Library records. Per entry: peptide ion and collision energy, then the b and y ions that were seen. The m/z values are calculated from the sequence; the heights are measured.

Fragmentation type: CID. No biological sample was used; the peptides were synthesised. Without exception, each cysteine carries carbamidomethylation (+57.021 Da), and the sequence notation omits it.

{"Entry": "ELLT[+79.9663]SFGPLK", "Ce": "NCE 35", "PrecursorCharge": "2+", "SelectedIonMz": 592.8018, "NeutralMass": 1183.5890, "peak_list": [[243.134,270,"b2"],[260.197,70,"y2"],[281.173,40,"y5^2"],[356.218,40,"b3"],[357.250,340,"y3"],[414.271,999,"y4"],[415.196,170,"y7^2"],[471.738,509,"y8^2"],[528.280,340,"y9^2"],[537.232,390,"b4"],[561.340,749,"y5"],[624.264,40,"b5"],[648.372,310,"y6"],[771.332,70,"b6"],[828.354,50,"b7"],[829.386,659,"y7"],[925.407,30,"b8"],[942.470,310,"y8"],[1038.491,70,"b9"],[1055.554,190,"y9"]]}

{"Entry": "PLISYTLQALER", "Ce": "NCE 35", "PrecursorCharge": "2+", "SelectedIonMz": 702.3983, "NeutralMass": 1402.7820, "peak_list": [[211.144,160,"b2"],[304.162,90,"y2"],[324.228,140,"b3"],[411.260,110,"b4"],[417.246,120,"y3"],[488.283,330,"y4"],[497.272,60,"y8^2"],[540.788,40,"y9^2"],[574.324,190,"b5"],[597.330,90,"y10^2"],[616.341,470,"y5"],[653.872,80,"y11^2"],[675.371,210,"b6"],[729.425,340,"y6"],[788.455,120,"b7"],[830.473,689,"y7"],[916.514,140,"b8"],[987.551,100,"b9"],[993.536,450,"y8"],[1080.568,999,"y9"],[1100.635,60,"b10"],[1193.652,689,"y10"],[1229.678,80,"b11"],[1306.737,50,"y11"]]}

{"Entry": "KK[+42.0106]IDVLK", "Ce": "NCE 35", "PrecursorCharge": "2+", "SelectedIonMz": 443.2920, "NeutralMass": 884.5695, "peak_list": [[147.113,290,"y1"],[260.197,140,"y2"],[299.208,290,"b2"],[313.697,20,"b5^2"],[359.265,649,"y3"],[370.239,30,"b6^2"],[379.245,40,"y6^2"],[412.292,140,"b3"],[474.292,170,"y4"],[527.319,959,"b4"],[587.376,539,"y5"],[626.387,400,"b5"],[739.471,999,"b6"],[757.482,100,"y6"]]}

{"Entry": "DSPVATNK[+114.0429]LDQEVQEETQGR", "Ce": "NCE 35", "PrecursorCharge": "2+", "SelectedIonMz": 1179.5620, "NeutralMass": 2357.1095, "peak_list": [[360.199,40,"y3"],[399.187,20,"b4"],[461.247,310,"y4"],[470.225,50,"b5"],[571.272,90,"b6"],[590.289,410,"y5"],[642.315,100,"b11^2"],[685.315,20,"b7"],[719.332,509,"y6"],[820.400,20,"b14^2"],[837.408,50,"y13^2"],[847.390,809,"y7"],[894.430,100,"y14^2"],[927.453,160,"b8"],[944.953,350,"y15^2"],[946.459,579,"y8"],[949.442,30,"b16^2"],[980.472,669,"y16^2"],[1030.006,30,"y17^2"],[1040.537,230,"b9"],[1063.995,10,"b18^2"],[1075.501,410,"y9"],[1078.533,999,"y18^2"],[1092.506,10,"b19^2"],[1122.049,599,"y19^2"],[1155.564,360,"b10"],[1203.560,769,"y10"],[1283.623,140,"b11"],[1318.587,869,"y11"],[1412.665,130,"b12"],[1431.671,689,"y12"],[1511.734,270,"b13"],[1639.792,170,"b14"],[1673.809,250,"y13"],[1768.835,130,"b15"],[1787.852,260,"y14"],[1888.900,200,"y15"],[1897.877,150,"b16"],[1959.937,110,"y16"],[1998.925,60,"b17"]]}

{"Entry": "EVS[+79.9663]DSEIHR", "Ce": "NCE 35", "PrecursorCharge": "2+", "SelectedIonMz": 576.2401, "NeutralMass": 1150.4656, "peak_list": [[175.119,320,"y1"],[229.118,60,"b2"],[277.656,20,"y4^2"],[312.178,949,"y2"],[321.172,120,"y5^2"],[378.685,330,"y6^2"],[396.117,140,"b3"],[425.262,729,"y3"],[462.185,609,"y7^2"],[489.184,40,"b8^2"],[511.144,170,"b4"],[511.719,240,"y8^2"],[554.305,330,"y4"],[598.176,10,"b5"],[641.337,999,"y5"],[727.218,40,"b6"],[756.363,539,"y6"],[840.302,30,"b7"],[923.362,180,"y7"],[977.361,50,"b8"],[1022.430,10,"y8"]]}

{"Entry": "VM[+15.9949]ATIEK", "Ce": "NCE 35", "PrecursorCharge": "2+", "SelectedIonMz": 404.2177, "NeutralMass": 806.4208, "peak_list": [[147.113,40,"y1"],[247.111,140,"b2"],[276.155,30,"y2"],[318.148,50,"b3"],[354.683,90,"y6^2"],[389.239,30,"y3"],[419.196,10,"b4"],[490.287,90,"y4"],[532.280,20,"b5"],[561.324,999,"y5"],[661.323,40,"b6"],[708.360,220,"y6"]]}

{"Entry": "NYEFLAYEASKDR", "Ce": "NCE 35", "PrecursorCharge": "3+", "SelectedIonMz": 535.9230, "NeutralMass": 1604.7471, "peak_list": [[175.119,20,"y1"],[278.114,120,"b2"],[288.659,30,"y5^2"],[353.180,50,"y6^2"],[407.156,140,"b3"],[418.241,20,"y3"],[434.712,130,"y7^2"],[470.230,210,"y8^2"],[505.273,80,"y4"],[526.772,310,"y9^2"],[554.225,20,"b4"],[576.310,40,"y5"],[600.306,430,"y10^2"],[658.812,30,"b11^2"],[664.828,999,"y11^2"],[667.309,50,"b5"],[705.353,20,"y6"],[716.325,40,"b12^2"],[738.346,20,"b6"],[746.359,160,"y12^2"],[901.409,20,"b7"]]}

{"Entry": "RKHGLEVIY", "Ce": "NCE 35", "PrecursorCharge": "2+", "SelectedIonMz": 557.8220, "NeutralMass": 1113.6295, "peak_list": [[182.081,10,"y1"],[285.203,30,"b2"],[295.165,40,"y2"],[361.209,10,"b6^2"],[394.234,20,"y3"],[410.743,200,"b7^2"],[422.262,10,"b3"],[467.285,999,"b8^2"],[592.368,20,"b5"],[721.410,40,"b6"],[820.479,80,"b7"],[830.441,40,"y7"],[933.563,20,"b8"]]}

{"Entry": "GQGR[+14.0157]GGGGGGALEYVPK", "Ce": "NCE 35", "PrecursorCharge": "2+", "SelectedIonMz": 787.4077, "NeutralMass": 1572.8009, "peak_list": [[243.109,10,"b3"],[244.166,200,"y2"],[343.234,40,"y3"],[378.181,10,"b10^2"],[413.226,20,"b4"],[470.247,60,"b5"],[495.766,20,"y10^2"],[506.297,90,"y4"],[524.277,40,"y11^2"],[527.268,20,"b6"],[534.763,150,"b13^2"],[552.788,20,"y12^2"],[581.299,20,"y13^2"],[584.290,60,"b7"],[616.294,250,"b14^2"],[635.340,20,"y5"],[641.311,30,"b8"],[665.829,170,"b15^2"],[694.868,20,"y15^2"],[698.333,20,"b9"],[714.355,20,"b16^2"],[748.424,50,"y6"],[755.354,130,"b10"],[826.391,50,"b11"],[876.483,30,"y8"],[939.476,50,"b12"],[1047.547,10,"y11"],[1068.518,210,"b13"],[1161.590,20,"y13"],[1231.581,120,"b14"],[1330.650,999,"b15"],[1331.707,689,"y14"]]}

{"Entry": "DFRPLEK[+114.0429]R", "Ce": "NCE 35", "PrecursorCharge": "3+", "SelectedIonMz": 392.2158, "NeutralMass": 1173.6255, "peak_list": [[175.119,40,"y1"],[209.132,30,"y2^2"],[210.106,10,"b3^2"],[263.103,80,"b2"],[273.653,20,"y3^2"],[315.174,30,"b5^2"],[378.722,60,"y5^2"],[379.695,60,"b6^2"],[417.257,150,"y2"],[419.204,60,"b3"],[456.772,999,"y6^2"],[500.764,20,"b7^2"],[516.257,10,"b4"],[546.299,100,"y3"],[629.341,40,"b5"],[758.383,20,"b6"]]}

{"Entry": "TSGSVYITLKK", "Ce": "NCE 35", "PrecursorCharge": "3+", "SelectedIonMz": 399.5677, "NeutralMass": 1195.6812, "peak_list": [[189.087,90,"b2"],[245.173,20,"y4^2"],[301.715,20,"y5^2"],[383.247,20,"y6^2"],[388.292,100,"y3"],[432.781,20,"y7^2"],[476.297,40,"y8^2"],[489.340,70,"y4"],[504.808,999,"y9^2"],[548.324,240,"y10^2"],[595.272,20,"b6"],[602.424,20,"y5"]]}